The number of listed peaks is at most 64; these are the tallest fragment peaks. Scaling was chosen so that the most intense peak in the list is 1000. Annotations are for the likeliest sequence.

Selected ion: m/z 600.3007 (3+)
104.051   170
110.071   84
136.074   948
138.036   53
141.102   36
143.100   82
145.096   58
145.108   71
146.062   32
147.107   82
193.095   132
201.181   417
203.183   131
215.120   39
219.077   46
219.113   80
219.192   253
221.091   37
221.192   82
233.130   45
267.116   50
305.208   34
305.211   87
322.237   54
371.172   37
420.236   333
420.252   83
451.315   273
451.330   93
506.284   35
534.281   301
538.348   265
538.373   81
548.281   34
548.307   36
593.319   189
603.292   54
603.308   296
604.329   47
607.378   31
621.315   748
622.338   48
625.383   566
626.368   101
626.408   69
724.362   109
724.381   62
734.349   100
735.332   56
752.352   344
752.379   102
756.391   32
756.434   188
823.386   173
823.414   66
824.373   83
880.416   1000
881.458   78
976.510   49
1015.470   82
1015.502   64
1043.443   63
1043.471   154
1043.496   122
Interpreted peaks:
y1 451.315
y2 538.348
y3 625.383
y4 756.434
y6 976.510
b1 420.236
b2 534.281
b3 621.315
b4 752.352
b5 823.386
b6 880.416
b7 1043.471
y3-H2O 607.378
b3-H2O 603.308
b4-H2O 734.349
b4-NH3 735.332
a2 506.284
a3 593.319
a4 724.362
internal-GY-CO 193.095
internal-SM 219.077
internal-GY 221.091
immonium M 104.051
immonium Y 136.074
tag ion 305.211
Best match: (itraq8)-DNSMAGYMSSK(itraq8)
Match probability: 99%
Modified residues: an iTRAQ 8-plex tag on the N-terminus and an iTRAQ 8-plex tag on K11
Elemental formula: C61[13C]14H123N19[15N]2O25S2
Monoisotopic mass: 1797.8851 Da
Share of listed intensity explained: 68%
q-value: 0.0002
Precursor neutral mass: 1797.880 Da

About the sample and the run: Organism(s): Arachis hypogaea. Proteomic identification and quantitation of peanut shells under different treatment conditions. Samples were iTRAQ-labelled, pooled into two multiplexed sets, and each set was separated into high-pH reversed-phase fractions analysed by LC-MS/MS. Conditions of this sample: run type: fraction series; material: shell; extract: high-pH reversed-phase peptide fraction; itraq channels: mixed treatment conditions. Proteins were digested with trypsin. Instrument | TripleTOF 5600.